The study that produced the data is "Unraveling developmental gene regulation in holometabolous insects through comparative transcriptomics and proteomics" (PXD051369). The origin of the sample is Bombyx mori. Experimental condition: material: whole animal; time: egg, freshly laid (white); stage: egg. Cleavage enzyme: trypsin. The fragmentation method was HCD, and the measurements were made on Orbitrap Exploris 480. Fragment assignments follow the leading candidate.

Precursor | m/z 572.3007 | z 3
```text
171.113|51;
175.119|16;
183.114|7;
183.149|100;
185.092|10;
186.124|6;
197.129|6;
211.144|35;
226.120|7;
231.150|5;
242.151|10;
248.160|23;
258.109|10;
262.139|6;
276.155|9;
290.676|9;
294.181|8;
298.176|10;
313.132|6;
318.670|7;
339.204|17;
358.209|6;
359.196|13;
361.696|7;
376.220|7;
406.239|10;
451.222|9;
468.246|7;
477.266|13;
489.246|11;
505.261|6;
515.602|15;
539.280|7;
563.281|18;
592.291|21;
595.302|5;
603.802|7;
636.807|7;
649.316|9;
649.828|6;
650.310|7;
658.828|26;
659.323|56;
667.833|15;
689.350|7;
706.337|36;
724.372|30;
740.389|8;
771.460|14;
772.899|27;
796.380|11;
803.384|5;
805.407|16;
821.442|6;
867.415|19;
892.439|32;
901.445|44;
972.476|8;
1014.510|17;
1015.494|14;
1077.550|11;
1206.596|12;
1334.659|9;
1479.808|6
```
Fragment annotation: y2 +TK (248.160) | y3 +Q (376.220) | y4 +E (505.261) | y5 +S (592.291) | y6 +N (706.337) | y7 +V (805.407) | y8 +S (892.439) | y9 +K(+57.02) (1077.550) | y9 2+ (539.280) | y10 +E (1206.596) | y10 2+ (603.802) | y11 +Q (1334.659) | y11 2+ (667.833) | y12 2+ +I (724.372) | y13 2+ +P (772.899) | y13 3+ (515.602) | b2 +AV (171.113) | y3-H2O (358.209) | y3-NH3 (359.196) | y11-H2O 2+ (658.828) | y11-NH3 2+ (659.323) | internal PI-CO (183.149) | internal VP (197.129) | internal PI (211.144) | internal IQ (242.151) | internal QE (258.109) | internal PIQ (339.204) | internal PIQE (468.246) | internal PIQEK(+57.02)S (740.389)
Match: AVPIQEK(+57.02)SVNSEQTK
Assignment confidence: very likely
Molecular formula: C72H123N21O27
Calculated monoisotopic mass: 1713.8897 Da
Matched intensity: 63%
Cleavages seen: 12 of 14
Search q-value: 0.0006
Observed mass: 1713.880 Da
Stretches of unproven order: A1-V2, T14-K15